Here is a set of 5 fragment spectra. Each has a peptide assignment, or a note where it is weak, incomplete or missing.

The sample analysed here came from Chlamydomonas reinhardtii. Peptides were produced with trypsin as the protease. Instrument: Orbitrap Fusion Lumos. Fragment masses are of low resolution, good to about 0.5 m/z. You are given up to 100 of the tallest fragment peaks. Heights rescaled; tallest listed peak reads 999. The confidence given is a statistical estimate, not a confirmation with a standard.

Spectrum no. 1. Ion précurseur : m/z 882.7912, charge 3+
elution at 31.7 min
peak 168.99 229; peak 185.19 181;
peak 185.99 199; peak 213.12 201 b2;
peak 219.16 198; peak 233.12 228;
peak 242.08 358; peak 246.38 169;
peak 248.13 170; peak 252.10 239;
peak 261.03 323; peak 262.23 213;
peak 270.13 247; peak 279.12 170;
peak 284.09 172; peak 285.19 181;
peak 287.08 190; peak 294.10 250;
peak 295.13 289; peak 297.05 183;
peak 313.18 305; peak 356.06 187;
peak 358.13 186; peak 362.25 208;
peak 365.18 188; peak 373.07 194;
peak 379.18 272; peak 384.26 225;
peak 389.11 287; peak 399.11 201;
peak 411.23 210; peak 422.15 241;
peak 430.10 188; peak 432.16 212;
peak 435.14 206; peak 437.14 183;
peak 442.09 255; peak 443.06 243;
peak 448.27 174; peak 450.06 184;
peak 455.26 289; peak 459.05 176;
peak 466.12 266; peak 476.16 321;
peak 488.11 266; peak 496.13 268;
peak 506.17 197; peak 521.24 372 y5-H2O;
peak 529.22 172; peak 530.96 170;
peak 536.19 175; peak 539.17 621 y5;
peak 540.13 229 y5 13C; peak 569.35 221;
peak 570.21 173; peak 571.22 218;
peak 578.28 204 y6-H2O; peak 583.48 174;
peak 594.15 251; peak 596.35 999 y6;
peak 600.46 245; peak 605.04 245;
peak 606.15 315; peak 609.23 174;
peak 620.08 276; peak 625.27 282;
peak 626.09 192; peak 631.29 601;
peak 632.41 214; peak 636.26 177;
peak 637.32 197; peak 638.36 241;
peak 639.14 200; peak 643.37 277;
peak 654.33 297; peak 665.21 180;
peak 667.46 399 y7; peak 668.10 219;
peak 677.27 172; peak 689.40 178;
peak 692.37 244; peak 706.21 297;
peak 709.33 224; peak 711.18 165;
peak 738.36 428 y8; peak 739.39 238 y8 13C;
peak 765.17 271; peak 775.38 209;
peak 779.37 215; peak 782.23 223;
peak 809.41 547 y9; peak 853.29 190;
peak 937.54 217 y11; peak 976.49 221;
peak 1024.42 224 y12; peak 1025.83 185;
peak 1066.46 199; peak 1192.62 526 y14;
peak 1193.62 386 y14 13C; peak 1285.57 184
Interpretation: LVTGQYATC[+57.0215]AFLEPASGAAAAGPPVVK - highly likely, 90%
Protein match: Regulator of chromosome condensation (CHLRE_08g370900v5, A0A2K3DH76); Residues the ladder does not order: L1-V2, T3-E13, P14-A15, G17-A18, P23-K27

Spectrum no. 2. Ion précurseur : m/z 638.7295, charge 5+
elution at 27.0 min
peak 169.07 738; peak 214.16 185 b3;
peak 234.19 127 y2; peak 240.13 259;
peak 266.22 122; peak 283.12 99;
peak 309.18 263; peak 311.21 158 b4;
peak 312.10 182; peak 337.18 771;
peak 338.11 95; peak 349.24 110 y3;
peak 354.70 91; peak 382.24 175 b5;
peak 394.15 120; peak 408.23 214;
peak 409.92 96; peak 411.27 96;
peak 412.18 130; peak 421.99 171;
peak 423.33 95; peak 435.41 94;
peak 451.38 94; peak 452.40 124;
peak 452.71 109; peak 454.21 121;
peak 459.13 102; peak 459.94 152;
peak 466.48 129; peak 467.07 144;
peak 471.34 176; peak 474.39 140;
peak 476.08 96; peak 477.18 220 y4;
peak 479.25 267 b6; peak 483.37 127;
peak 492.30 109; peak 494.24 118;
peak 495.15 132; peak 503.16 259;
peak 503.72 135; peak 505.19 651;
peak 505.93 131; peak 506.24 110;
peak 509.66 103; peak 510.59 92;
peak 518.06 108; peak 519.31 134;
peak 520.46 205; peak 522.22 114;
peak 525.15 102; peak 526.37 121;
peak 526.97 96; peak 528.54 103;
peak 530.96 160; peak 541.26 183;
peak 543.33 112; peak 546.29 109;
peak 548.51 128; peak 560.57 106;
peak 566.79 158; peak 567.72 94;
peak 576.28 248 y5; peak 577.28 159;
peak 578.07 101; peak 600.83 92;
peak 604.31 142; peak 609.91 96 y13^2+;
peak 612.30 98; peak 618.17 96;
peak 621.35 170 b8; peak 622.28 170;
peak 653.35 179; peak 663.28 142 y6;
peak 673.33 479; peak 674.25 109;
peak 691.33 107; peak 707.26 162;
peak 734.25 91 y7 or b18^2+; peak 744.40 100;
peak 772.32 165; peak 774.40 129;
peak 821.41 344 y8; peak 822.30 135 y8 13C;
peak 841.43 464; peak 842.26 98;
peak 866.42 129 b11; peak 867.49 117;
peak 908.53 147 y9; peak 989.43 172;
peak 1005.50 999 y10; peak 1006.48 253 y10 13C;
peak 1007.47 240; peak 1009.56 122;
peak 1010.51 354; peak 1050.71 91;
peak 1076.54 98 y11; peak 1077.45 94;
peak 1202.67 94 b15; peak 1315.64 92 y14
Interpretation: AAAPAPAASSAPAPAPAPAPAPAPAAAPSSASVQDSK - almost certain, 99%
Protein match: Rhodanese domain-containing protein (CHLRE_05g247450v5, A0A2K3DS48); Residues the ladder does not order: S9-A11, P12-A15, P16-A23, S30-A31, S36-K37

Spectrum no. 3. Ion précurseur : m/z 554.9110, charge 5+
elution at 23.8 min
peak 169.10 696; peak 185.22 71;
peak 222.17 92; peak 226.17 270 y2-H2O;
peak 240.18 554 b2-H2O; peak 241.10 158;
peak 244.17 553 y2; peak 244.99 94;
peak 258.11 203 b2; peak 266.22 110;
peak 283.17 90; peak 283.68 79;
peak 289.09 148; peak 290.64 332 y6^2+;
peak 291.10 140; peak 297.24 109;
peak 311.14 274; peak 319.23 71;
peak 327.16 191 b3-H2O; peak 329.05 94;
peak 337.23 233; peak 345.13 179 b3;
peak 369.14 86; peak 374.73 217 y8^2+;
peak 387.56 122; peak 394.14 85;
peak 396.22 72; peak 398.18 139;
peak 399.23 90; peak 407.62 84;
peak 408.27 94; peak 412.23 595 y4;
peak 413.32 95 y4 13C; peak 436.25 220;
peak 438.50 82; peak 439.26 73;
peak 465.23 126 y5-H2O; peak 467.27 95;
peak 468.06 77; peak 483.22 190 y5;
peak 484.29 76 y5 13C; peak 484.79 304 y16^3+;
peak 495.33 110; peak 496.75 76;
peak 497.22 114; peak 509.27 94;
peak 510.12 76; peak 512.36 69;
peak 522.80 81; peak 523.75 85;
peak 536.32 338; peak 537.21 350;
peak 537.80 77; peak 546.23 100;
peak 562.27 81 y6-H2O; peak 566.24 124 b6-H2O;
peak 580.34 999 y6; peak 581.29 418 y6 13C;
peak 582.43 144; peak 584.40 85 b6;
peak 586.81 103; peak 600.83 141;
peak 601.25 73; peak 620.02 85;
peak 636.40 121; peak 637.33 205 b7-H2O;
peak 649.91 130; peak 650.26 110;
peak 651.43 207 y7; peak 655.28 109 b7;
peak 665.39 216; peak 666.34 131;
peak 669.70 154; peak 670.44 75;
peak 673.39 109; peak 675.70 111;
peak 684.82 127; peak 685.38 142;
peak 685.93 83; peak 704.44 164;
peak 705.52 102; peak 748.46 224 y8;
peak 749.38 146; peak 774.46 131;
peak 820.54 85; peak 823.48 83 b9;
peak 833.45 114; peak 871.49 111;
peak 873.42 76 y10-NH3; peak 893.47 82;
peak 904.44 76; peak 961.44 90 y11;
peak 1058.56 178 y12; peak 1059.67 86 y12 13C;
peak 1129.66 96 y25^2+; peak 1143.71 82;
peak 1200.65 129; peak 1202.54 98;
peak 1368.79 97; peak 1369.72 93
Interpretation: EKSPAAAPAPAKAEPAPKPAAAPAPAPAPK - almost certain, 99%
Protein match: Rhodanese domain-containing protein (CHLRE_05g247450v5, A0A2K3DS48); Residues the ladder does not order: E1-K2, P4-A5, P8-A9, P10-E14, P15-K18, P27-A28, P29-K30

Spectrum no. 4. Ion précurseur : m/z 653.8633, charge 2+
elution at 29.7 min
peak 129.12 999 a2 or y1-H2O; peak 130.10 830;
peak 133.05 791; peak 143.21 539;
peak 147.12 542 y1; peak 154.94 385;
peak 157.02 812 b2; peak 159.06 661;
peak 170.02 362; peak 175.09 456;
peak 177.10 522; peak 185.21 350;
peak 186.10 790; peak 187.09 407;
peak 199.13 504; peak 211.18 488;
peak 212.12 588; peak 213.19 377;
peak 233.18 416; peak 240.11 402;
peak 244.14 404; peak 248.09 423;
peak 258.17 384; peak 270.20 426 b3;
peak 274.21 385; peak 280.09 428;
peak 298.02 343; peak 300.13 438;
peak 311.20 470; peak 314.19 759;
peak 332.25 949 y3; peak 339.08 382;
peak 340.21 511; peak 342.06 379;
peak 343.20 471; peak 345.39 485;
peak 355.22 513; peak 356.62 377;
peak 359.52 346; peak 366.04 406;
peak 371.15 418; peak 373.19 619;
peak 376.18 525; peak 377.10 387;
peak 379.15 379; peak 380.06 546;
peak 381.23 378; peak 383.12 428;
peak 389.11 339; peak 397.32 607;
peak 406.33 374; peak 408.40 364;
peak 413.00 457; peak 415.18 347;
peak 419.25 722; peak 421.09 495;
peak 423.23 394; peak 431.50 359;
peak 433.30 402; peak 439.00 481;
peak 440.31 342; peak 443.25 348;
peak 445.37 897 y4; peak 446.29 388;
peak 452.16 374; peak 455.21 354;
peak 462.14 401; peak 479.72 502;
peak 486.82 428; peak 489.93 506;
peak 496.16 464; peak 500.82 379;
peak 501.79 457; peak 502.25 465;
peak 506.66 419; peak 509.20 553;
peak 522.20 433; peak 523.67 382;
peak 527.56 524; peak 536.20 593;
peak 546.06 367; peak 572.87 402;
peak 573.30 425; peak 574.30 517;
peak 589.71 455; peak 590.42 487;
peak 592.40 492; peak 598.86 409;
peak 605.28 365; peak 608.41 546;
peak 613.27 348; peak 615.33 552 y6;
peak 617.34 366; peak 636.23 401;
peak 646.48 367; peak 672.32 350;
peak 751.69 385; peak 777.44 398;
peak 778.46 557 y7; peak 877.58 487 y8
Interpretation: GVIC[+57.0215]VYVAIGQK - more likely than not, 80%

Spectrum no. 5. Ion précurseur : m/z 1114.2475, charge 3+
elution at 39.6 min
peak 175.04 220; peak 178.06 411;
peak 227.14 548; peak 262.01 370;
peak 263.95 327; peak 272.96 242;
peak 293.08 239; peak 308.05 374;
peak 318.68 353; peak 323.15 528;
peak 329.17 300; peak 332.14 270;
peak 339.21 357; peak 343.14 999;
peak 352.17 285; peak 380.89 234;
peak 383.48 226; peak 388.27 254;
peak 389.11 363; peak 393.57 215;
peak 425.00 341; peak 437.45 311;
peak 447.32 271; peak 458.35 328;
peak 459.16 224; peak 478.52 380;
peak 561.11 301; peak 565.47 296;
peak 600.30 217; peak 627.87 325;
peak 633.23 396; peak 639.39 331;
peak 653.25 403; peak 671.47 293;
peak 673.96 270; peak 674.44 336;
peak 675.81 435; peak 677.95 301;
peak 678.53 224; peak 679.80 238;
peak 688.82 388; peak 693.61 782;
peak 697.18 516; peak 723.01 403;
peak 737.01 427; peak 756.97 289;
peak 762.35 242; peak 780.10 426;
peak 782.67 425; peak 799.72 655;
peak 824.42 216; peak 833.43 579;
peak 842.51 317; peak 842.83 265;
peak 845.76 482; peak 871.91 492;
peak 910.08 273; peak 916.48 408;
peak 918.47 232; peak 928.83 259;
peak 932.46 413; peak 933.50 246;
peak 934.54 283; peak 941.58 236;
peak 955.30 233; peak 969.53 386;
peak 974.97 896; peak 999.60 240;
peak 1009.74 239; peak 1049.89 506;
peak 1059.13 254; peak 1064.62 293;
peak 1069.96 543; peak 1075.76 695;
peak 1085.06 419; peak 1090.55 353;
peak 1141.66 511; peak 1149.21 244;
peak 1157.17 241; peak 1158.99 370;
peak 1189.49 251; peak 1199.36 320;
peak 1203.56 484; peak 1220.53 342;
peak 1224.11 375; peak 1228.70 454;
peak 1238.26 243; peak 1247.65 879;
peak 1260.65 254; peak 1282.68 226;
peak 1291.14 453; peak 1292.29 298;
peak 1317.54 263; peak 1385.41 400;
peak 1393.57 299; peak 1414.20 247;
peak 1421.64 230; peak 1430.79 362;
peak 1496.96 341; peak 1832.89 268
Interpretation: unknown